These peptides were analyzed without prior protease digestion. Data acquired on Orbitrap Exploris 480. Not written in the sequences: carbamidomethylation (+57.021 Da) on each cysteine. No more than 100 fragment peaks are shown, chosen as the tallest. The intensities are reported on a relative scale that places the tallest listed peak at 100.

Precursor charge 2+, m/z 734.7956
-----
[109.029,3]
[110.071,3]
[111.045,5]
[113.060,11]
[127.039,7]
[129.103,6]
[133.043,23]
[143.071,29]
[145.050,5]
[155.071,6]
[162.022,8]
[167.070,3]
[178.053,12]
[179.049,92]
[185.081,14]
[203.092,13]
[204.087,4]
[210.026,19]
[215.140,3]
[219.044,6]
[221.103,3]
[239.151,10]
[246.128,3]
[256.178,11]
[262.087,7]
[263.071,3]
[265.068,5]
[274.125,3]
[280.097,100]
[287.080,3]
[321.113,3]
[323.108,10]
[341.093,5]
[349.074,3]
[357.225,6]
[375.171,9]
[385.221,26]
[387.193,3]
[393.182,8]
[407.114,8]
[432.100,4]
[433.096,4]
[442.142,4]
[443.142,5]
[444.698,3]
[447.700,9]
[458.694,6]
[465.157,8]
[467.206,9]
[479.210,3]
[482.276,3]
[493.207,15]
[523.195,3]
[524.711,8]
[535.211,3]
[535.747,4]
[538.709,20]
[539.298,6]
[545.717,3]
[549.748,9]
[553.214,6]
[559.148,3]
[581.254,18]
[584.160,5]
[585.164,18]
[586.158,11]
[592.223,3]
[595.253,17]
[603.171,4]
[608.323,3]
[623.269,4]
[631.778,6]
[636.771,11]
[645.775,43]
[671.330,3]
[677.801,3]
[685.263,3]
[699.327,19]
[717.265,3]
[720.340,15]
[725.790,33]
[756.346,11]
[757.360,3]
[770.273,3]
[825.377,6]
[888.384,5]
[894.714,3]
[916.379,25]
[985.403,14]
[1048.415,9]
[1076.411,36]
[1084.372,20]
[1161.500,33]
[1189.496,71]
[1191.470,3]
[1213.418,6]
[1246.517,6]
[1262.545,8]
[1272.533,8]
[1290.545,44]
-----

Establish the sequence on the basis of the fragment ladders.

The neutral mass of the precursor (m/z 734.7956, 2+) is 1467.577 Da.

y ions: C-terminus first, starting mass water plus a proton (19.018):
y1 179.049: +160.031 = C(+57.02)
y2 280.097: +101.048 = T
y3 393.182: +113.085 = L/I
y4 553.214: +160.032 = C(+57.02)
y6 770.273: +217.059 = possibly C(+57.02) + G
y? 1084.372: +314.099 = unidentified residues
y? 1213.418: +129.046 = E
Between the last y ion and the whole peptide (MH+): 255.17 = possibly R + V

From the N-terminus, the b series, with one proton (1.007) as its origin:
b2 256.178: +255.171 = possibly R + V
b3 385.221: +129.043 = E
b4 482.276: +97.055 = P
b5 539.298: +57.022 = G
b6 699.327: +160.029 = C(+57.02)
b7 756.346: +57.019 = G
b8 916.379: +160.033 = C(+57.02)
b9 1076.411: +160.032 = C(+57.02)
b10 1189.496: +113.085 = L/I
b11 1290.545: +101.049 = T
Final b -> MH+ less water: 160.03 = C(+57.02)

That gives (255.171 Da)EPGCGCCLTC; these steps do not settle the rest. L = Leu or Ile.

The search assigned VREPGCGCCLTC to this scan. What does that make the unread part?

255.171: VR, 255.170 by calculation
Peptide mass: 1467.573 Da (calculated).

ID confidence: 99%
Peak annotations: 133.043: Imm-C(cam) | 179.049: y1 | 215.140: internal LT | 239.151: b2-NH3 | 246.128: internal CL-CO | 256.178: b2 | 262.087: y2-H2O | 274.125: internal CL | 280.097: y2 | 357.225: a3 | 375.171: y3-H2O | 385.221: b3 | 393.182: y3 | 458.694: b8(2+) | 482.276: b4 | 538.709: b9(2+) | 539.298: b5 | 553.214: y4 | 595.253: b10(2+) | 636.771: b11-H2O(2+) | 645.775: b11(2+) | 671.330: a6 | 685.263: y11(2+) | 699.327: b6 | 725.790: precursor-H2O(2+) | 756.346: b7 | 770.273: y6 | 888.384: a8 | 916.379: b8 | 1048.415: a9 | 1076.411: b9 | 1084.372: y9 | 1161.500: a10 | 1189.496: b10 | 1213.418: y10 | 1262.545: a11 | 1272.533: b11-H2O | 1290.545: b11